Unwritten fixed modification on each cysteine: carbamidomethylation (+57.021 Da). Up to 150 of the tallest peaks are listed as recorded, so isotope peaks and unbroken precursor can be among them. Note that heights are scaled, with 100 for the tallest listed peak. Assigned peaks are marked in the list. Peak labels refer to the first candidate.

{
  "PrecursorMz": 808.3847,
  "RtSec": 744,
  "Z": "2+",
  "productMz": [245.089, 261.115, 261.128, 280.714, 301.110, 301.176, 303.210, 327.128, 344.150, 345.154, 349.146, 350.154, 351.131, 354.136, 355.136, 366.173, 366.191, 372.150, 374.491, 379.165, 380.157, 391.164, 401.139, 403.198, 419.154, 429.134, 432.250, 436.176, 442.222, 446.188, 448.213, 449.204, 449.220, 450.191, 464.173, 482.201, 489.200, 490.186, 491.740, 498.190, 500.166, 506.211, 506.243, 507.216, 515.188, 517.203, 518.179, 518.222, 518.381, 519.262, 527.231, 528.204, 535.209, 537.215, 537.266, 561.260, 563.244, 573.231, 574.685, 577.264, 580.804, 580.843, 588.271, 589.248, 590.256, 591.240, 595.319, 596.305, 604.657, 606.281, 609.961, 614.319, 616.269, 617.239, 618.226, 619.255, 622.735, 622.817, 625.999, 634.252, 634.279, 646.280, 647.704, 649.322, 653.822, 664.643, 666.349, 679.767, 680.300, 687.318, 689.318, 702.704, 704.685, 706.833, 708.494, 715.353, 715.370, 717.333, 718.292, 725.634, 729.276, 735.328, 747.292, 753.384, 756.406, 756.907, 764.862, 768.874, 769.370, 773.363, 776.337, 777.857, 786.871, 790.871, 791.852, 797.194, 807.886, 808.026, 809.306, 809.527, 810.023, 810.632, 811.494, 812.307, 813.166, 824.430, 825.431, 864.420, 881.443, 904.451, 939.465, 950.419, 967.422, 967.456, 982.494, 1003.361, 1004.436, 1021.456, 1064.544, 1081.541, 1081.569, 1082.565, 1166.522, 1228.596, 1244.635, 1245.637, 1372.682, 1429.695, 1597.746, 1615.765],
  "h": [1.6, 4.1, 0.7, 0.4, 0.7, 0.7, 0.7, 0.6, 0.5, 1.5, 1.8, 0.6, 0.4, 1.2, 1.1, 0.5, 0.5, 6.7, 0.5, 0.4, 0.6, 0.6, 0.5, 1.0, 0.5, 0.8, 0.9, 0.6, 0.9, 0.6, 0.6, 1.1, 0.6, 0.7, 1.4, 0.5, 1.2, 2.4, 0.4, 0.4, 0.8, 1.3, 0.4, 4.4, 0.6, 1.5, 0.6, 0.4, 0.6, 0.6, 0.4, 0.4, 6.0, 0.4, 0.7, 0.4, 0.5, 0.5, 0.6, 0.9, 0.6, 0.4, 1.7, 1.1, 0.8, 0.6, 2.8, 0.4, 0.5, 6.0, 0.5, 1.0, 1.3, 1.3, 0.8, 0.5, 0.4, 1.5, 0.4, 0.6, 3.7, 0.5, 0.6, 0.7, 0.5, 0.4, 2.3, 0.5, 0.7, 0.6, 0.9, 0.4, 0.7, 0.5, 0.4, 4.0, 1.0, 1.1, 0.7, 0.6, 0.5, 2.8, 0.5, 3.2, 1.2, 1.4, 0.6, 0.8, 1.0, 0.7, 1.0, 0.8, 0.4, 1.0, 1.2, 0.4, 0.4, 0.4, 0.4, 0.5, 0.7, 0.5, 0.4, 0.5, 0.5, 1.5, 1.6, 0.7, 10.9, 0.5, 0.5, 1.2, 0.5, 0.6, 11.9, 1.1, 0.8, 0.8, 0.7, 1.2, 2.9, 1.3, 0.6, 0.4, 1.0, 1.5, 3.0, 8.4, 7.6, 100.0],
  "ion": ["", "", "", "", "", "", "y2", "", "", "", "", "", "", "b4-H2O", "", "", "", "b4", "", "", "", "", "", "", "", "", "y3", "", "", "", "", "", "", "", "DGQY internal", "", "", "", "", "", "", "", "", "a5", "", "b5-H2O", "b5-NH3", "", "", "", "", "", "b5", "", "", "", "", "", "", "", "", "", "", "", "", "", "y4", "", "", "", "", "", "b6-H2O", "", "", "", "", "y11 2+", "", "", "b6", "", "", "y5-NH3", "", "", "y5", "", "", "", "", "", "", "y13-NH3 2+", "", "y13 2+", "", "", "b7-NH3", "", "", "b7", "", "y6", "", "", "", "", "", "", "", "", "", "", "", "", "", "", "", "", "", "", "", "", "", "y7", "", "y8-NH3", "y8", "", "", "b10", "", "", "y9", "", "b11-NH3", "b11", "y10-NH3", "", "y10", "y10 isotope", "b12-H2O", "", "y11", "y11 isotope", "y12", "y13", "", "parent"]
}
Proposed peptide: ADGQYVTGASAYEKR
Reliability: confident
Close rivals: n/a
Chemical formula: C69H106N20O25
Theoretical neutral mass: 1614.7638 Da
Measured neutral mass: 1614.755 Da
Stretches of unproven order: A1-D2, K14-R15

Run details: The protease here was trypsin.